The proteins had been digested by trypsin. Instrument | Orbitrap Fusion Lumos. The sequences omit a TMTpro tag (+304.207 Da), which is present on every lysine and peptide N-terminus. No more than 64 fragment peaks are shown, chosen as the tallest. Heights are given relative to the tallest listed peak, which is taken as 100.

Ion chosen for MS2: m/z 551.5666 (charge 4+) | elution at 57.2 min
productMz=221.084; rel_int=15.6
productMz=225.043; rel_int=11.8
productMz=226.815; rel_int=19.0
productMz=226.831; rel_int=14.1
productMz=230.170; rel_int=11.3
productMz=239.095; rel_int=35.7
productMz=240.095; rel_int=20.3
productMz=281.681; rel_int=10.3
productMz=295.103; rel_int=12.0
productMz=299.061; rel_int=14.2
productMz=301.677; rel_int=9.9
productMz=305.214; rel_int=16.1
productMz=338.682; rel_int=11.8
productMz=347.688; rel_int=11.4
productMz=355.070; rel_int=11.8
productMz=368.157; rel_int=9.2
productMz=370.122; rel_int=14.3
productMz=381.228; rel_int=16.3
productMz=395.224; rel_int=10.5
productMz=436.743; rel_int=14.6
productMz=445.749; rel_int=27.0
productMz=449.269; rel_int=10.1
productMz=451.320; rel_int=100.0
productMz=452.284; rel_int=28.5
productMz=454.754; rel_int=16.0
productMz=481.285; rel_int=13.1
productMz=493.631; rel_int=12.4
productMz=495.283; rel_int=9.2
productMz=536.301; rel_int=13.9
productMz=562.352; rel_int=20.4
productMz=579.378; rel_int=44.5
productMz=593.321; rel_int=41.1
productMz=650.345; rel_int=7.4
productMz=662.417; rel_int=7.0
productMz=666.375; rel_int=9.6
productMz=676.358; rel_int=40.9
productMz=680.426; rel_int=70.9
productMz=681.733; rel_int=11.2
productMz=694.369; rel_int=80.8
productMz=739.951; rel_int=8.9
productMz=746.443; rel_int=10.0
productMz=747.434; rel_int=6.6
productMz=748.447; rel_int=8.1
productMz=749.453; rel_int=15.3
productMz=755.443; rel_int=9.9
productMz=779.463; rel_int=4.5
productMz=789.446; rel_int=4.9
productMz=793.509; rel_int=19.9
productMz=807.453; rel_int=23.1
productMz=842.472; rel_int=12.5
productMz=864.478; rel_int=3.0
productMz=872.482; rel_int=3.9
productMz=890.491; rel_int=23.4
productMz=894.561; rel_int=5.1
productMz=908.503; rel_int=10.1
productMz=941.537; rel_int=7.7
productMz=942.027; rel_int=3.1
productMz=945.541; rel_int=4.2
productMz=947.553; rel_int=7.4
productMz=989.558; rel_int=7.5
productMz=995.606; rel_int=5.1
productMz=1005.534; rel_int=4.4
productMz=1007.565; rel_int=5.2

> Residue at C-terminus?
K, lysine.

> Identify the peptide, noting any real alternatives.
SGSGTLTVSNTTLTQK
Conf.: 0.99

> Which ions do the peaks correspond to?
| m/z | ion |
|---|---|
| 451.320 | y1 |
| 694.369 | b5 |
| 680.426 | y3 |
| 579.378 | y2 |
| 593.321 | b4 |
| 676.358 | b5-H2O |
| 890.491 | b7-H2O |
| 807.453 | b6 |
| 562.352 | y2-NH3 |
| 793.509 | y4 |
| 305.214 | cleaved tag |
| 536.301 | b3 |
| 281.681 | y2-NH3++ |
| 908.503 | b7 |
| 449.269 | b2 |
| 746.443 | y11-H2O++ |
| 755.443 | y11++ |
| 666.375 | a5 |
| 989.558 | b8-H2O |
| 662.417 | y3-H2O |
| 1007.565 | b8 |
| 894.561 | y5 |
| 995.606 | y6 |
| 789.446 | b6-H2O |
| 779.463 | a6 |

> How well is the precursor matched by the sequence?
Since the calculated m/z is 551.5661, the error works out to +0.9 ppm.

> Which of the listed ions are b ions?
b2, b3, b4, b5, b6, b7 and b8.

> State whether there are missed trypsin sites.
Missed sites: 0.